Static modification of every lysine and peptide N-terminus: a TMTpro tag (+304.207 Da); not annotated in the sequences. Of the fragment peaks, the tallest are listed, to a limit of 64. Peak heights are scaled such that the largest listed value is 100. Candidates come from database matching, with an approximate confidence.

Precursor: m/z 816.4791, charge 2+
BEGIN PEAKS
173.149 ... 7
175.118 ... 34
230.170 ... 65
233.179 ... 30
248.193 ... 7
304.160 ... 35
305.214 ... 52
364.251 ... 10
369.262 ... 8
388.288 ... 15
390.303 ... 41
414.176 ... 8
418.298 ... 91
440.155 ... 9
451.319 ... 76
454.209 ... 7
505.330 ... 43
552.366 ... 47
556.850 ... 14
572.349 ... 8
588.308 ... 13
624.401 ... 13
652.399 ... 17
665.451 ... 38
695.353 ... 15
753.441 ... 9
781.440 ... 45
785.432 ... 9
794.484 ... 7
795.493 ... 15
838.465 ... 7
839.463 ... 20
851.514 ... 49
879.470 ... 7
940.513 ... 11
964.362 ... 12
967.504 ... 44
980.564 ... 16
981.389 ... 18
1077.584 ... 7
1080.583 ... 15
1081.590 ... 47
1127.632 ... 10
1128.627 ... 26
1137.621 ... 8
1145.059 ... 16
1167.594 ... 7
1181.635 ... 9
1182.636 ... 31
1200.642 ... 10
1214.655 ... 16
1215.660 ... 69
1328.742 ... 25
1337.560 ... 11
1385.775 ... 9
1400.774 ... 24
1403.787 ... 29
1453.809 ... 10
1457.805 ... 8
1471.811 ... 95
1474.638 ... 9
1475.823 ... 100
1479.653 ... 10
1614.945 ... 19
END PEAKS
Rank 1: LSFEGELTK
Confidence: firm
Could also be: none
PTMs: only the fixed ones | Precursor mass error: +0.6 ppm | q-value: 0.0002 | Source protein: Pigment epithelium-derived factor (Serpinf1, P97298) | Organism: Mus musculus | Precursor neutral mass: 1630.944 Da | Residues the ladder does not order: none
Fragment annotation:
305.214 tag ion
390.303 a1
418.298 b1
451.319 y1
505.330 b2
552.366 y2
624.401 a3
652.399 b3
665.451 y3
753.441 a4
781.440 b4
838.465 b5
851.514 y5
967.504 b6
980.564 y6
1080.583 b7
1127.632 y7
1181.635 b8
1214.655 y8

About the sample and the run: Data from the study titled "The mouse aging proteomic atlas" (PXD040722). The material is from Mus musculus. Recorded for this sample: strain: C57BL/6J; genotype: wild type; mixed in run: ages 6, 15, 24 and 30 months. Digested with trypsin. Instrument | Orbitrap Fusion Lumos.